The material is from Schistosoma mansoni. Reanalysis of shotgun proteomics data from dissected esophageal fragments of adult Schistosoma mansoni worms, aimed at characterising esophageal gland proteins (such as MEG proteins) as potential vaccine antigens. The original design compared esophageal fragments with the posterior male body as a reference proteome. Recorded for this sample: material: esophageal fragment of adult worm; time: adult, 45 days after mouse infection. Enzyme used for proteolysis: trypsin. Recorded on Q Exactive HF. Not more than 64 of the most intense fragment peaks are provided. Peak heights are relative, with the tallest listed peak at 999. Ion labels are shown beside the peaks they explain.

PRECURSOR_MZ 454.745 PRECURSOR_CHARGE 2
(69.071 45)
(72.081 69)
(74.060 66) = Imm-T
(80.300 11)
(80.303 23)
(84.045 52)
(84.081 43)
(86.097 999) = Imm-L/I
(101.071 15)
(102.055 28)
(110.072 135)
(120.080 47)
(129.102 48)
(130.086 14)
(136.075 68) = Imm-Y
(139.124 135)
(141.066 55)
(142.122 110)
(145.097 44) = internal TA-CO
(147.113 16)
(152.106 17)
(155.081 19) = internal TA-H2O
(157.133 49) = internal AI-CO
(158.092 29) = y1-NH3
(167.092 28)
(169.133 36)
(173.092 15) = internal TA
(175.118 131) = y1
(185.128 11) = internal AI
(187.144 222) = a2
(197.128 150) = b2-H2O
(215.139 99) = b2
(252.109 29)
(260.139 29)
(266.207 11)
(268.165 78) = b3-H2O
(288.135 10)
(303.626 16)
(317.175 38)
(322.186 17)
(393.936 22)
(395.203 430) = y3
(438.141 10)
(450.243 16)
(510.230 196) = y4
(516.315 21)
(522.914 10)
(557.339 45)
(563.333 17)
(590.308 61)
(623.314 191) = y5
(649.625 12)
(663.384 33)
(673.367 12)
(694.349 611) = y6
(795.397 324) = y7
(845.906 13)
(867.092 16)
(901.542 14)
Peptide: ITAIDGYR
Probability: 0.99
Share of listed intensity explained: 73%
Cleavages seen: 6 of 7
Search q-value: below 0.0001
Protein's organism: Schistosoma mansoni
Order not shown by the fragments: G6-Y7